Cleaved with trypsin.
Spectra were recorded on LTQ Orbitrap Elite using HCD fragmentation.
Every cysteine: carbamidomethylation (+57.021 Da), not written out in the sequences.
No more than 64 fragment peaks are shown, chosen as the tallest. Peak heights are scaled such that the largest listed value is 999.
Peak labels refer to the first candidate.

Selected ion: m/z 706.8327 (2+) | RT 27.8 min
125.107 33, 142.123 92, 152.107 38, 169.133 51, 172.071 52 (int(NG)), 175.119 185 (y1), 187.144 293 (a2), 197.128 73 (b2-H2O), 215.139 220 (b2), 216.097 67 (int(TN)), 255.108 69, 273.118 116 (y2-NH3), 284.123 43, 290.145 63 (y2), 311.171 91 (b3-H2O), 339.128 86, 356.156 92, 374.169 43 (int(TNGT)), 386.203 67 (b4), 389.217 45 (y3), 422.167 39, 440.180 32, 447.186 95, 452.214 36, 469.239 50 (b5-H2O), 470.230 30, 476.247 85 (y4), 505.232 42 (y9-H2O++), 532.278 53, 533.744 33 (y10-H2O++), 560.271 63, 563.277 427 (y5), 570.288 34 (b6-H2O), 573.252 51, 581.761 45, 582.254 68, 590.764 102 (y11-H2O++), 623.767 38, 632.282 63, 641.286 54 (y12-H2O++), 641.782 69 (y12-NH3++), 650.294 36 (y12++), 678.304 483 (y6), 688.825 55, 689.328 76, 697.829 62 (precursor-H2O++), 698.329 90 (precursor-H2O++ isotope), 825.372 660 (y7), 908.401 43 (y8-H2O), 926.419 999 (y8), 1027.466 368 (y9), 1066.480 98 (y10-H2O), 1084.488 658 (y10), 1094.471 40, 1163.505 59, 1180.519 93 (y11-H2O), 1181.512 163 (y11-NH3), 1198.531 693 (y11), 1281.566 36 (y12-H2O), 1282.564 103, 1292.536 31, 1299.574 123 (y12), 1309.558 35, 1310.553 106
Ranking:
1) LTNGTTFDSSVDR, probability 99%
Calculated mass: 1411.6579 Da
Error: -5.0 ppm
Matched intensity: 81%
Neutral mass: 1411.651 Da
Residues whose order the peaks leave open: none